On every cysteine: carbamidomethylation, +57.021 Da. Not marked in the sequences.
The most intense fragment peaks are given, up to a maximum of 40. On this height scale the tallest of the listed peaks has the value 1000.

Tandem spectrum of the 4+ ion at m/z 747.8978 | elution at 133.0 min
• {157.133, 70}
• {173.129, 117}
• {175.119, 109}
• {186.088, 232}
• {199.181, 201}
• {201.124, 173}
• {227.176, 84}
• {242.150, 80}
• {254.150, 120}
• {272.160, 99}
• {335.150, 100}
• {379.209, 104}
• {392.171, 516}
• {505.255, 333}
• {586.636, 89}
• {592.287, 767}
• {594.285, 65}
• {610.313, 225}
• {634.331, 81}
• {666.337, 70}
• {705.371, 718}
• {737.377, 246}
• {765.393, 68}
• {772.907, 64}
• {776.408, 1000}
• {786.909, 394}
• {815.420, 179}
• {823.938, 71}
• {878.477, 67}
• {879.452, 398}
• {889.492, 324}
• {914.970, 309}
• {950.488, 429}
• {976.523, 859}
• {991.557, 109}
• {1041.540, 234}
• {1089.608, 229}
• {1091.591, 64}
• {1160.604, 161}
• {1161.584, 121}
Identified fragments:
175.119,y(1) +R
335.150,y(2) +C
392.171,y(3) +G
505.255,y(4) +L
592.287,y(5) +S
705.371,y(6) +L
776.408,y(7) +A
889.492,y(8) +I
976.523,y(9) +S
1089.608,y(10) +I
242.150,b(2) +IQ
379.209,b(3) +H
765.393,b(7)
878.477,b(8) +L
991.557,b(9) +I
737.377,b(15)++
786.909,b(16)++ +V
815.420,b(17)++ +G
879.452,b(18)++ +Q
586.636,b(18)+++
914.970,b(19)++ +A
610.313,b(19)+++
950.488,b(20)++ +A
1041.540,b(22)-H2O++
173.129,internal-TV-CO
186.088,internal-GQ
199.181,internal-LI-CO
201.124,internal-TV
227.176,internal-LI
254.150,internal-AIS-H2O
272.160,internal-AIS
Match: IQHGETVLIHSGSGGVGQAAISIALSLGCR (high)
Molecular formula: C127H214N40O41S | Calculated mass: 2987.5611 Da | Error: +0.3 ppm | Backbone bonds with an ion: 20 of 29 | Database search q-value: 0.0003 | Species: Rattus norvegicus | Stretches of unproven order: I1-Q2, G4-V7, H10-G15

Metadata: Organism of origin: Rattus norvegicus. Sample conditions: strain: Sprague-Dawley; material: liver; treatment: none (standard diet alone); dose: 0 mg/kg body weight; medium: standard diet; time: 12 weeks. Proteolytic enzyme: trypsin. Peptides were fragmented with HCD and the spectra were recorded on Q Exactive.